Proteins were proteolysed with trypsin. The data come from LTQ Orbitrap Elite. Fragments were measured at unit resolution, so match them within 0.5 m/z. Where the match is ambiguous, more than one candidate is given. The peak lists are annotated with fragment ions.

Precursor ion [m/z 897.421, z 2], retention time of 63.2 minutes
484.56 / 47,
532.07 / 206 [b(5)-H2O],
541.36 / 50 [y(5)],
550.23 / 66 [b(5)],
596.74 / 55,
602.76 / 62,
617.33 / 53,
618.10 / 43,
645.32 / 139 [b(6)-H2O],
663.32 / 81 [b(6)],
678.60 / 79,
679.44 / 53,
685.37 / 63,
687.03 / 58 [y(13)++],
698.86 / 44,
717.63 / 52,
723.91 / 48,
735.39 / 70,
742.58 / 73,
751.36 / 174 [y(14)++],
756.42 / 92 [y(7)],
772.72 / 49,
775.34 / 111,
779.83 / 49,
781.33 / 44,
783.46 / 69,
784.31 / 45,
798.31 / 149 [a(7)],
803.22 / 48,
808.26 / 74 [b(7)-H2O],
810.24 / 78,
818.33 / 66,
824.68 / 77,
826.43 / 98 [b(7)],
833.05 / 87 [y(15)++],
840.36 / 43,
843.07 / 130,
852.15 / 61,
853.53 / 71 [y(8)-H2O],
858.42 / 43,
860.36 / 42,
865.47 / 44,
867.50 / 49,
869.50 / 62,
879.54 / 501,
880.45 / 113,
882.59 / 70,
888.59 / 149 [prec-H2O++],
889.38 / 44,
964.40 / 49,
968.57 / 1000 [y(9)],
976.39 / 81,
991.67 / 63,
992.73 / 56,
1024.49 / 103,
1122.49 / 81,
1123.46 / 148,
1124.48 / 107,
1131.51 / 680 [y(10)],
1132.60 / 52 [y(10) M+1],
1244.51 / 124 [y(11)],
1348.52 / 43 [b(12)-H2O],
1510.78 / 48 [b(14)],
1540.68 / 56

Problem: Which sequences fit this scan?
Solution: EYEGAIYPDNTIGSHK
Probability correct: 99%

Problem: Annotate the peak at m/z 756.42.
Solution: The peak at m/z 756.42 is assigned to y(7), which represents the last 7 residues (NTIGSHK), charge 1+.

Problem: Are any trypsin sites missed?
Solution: There are none.

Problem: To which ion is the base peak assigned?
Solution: The ion y(9) accounts for m/z 968.57: the last 9 residues (PDNTIGSHK), charge 1+.

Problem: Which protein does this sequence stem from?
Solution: Ceruloplasmin (CP, A0A8C0S5L9), residues 129 to 144 (other genes whose proteins hold it: 1).